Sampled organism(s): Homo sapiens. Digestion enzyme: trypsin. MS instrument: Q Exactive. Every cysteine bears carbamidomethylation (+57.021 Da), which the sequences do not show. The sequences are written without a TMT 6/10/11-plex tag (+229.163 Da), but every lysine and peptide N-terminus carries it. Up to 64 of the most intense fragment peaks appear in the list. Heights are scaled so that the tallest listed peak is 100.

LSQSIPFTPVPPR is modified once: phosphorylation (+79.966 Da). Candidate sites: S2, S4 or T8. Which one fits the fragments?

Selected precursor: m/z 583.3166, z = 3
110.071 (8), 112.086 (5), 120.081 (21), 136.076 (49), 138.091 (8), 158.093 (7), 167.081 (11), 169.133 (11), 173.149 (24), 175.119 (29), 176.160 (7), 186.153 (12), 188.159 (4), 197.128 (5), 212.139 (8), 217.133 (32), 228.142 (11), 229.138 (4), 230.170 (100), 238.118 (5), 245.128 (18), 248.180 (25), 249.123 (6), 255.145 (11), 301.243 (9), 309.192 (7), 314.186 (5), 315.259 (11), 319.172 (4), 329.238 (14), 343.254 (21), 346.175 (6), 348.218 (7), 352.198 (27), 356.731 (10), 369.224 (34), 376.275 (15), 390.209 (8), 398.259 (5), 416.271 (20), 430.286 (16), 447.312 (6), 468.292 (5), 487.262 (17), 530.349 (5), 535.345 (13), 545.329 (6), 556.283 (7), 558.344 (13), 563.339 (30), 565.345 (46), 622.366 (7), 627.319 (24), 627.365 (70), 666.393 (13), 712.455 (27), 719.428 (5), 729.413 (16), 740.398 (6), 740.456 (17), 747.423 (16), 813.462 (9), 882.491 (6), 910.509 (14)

Looking at b2+ at 430.286 and b3+ at 558.344, the match is with S4, not with S2. Looking at y6+ at 666.393, y7+ at 813.462 and y8+ at 910.509, the match is with S4, not with T8. The answer is S4, corresponding to LSQS[+79.9663]IPFTPVPPR.

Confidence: 0.99
Peak identities: y1+ = 175.119, y3+ = 369.224, y4+ = 468.292, y5+ = 565.345, y6+ = 666.393, y7+ = 813.462, y8+ = 910.509, b1+ = 343.254, b2+ = 430.286, b3+ = 558.344, y1-NH3+ = 158.093, y2-NH3+ = 255.145, y3-NH3+ = 352.198, b4-H3PO4+ = 627.365, b5-H3PO4+ = 740.456, a1+ = 315.259, a3+ = 530.349, int. PFT = 346.175, imm. R-NH3 = 112.086, imm. F = 120.081, intact tag = 230.170